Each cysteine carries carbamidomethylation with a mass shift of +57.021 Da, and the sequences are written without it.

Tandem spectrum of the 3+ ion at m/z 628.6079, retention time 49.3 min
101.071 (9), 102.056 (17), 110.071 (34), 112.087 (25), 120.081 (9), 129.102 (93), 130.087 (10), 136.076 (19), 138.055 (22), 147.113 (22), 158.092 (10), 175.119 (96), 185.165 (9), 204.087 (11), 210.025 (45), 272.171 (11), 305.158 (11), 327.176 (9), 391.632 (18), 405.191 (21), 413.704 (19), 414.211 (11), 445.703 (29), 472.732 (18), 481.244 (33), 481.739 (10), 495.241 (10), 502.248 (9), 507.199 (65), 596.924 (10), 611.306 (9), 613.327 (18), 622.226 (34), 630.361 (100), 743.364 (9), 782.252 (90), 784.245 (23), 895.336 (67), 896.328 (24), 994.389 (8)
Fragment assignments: 175.119 -> y1 +R | 507.199 -> y4 +GCD | 622.226 -> y5 +D | 782.252 -> y6 +C | 391.632 -> y6²⁺ | 895.336 -> y7 +L | 994.389 -> y8 +V | 129.102 -> b2²⁺ +KK | 743.364 -> b7 | 445.703 -> b8²⁺ +M(ox) | 495.241 -> b9²⁺ +V | 158.092 -> y1-NH3 | 611.306 -> b6-H2O | 102.056 -> imm(E) | 112.087 -> imm(R-NH3)
Putative peptide: KKGDAENM(ox)VLCDGCDR
Reliability: 99%
Modifications: oxidation on M8; Elemental formula: C72H122N24O29S3; Precursor error: +2.5 ppm; Explained intensity: 53%; Cleavages seen: 8 of 15; Protein match: Bromodomain adjacent to zinc finger domain protein 1A (BAZ1A, Q9NRL2); Residues: 1156-1171; Organism: Homo sapiens; Order taken from the database: G3-N7, G13-D15

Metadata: The sample is from Homo sapiens. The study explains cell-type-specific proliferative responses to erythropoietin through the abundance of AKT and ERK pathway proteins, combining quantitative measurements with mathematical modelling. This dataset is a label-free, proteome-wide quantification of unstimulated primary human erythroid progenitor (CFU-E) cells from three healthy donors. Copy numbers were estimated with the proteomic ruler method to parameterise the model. Conditions of this sample: strain: primary erythroid progenitor (CFU-E) cells; material: whole cell lysate; clinical group: healthy donor; treatment: unstimulated, growth factor deprived; method: label-free LC-MS/MS, Q Exactive. Cleaved with trypsin. Fragmentation mode: HCD.